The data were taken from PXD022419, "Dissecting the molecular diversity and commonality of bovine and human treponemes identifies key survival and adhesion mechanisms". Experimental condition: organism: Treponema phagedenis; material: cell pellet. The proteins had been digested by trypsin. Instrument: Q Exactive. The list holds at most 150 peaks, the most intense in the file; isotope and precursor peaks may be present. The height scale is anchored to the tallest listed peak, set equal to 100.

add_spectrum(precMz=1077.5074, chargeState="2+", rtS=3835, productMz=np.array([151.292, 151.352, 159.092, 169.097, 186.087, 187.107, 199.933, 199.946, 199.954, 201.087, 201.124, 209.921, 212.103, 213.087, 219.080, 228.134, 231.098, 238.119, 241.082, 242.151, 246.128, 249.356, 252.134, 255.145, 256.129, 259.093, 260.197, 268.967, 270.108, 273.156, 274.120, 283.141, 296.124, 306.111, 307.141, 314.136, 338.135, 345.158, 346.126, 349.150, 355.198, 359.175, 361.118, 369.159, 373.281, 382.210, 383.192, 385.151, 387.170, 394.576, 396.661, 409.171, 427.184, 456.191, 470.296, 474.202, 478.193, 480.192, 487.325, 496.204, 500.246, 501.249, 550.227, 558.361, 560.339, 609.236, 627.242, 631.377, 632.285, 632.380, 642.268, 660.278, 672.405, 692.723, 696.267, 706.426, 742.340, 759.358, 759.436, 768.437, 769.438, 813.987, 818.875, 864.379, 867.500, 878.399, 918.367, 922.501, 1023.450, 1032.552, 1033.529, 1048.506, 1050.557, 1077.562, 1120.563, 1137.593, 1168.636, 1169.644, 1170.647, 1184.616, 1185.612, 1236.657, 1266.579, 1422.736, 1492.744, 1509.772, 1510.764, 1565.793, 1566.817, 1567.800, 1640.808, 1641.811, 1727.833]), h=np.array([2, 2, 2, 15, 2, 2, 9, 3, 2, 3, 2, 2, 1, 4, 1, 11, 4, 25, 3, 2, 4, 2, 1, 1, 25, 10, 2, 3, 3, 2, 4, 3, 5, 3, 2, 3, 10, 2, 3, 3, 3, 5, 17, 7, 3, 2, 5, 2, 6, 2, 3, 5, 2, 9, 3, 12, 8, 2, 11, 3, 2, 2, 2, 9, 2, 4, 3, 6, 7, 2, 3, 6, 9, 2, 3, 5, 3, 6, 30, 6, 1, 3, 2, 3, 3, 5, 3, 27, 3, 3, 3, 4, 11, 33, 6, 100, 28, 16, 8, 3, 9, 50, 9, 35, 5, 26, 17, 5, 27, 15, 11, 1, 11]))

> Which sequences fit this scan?
EEPASMSWVSQYSNANLIK, probable

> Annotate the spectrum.
159.092,immonium W
169.097,internal-PA
186.087,internal-NA
187.107,internal-VS
219.080,internal-SM
228.134,internal-NL
231.098,a2
238.119,internal-PAS-H2O
241.082,b2-H2O
256.129,internal-PAS
259.093,b2
260.197,y2
274.120,internal-SW
306.111,internal-SMS
338.135,b3-H2O
373.281,y3
387.170,internal-PASM
409.171,b4-H2O
427.184,b4
470.296,y4-NH3
487.325,y4
496.204,b5-H2O
501.249,internal-WVSQ
558.361,y5
627.242,b6-H2O
660.278,internal-PASMSW
672.405,y6
759.436,y7
918.367,b8
922.501,y8
1032.552,y9-H2O
1033.529,y9-NH3
1050.557,y9
1120.563,y10-NH3
1137.593,y10
1236.657,y11
1422.736,y12
1492.744,y13-NH3
1509.772,y13
1510.764,y13 isotope
1640.808,y14
1641.811,y14 isotope
1727.833,y15
Another precursor seems to contribute: AEC[Carbamidomethyl]LLPNAVGEMVHAGVGSIK (2+), giving b2 201.087, b3 361.118, b4 474.202, y6 560.339, y7 631.377, y8 768.437, y9 867.500, y12 1184.616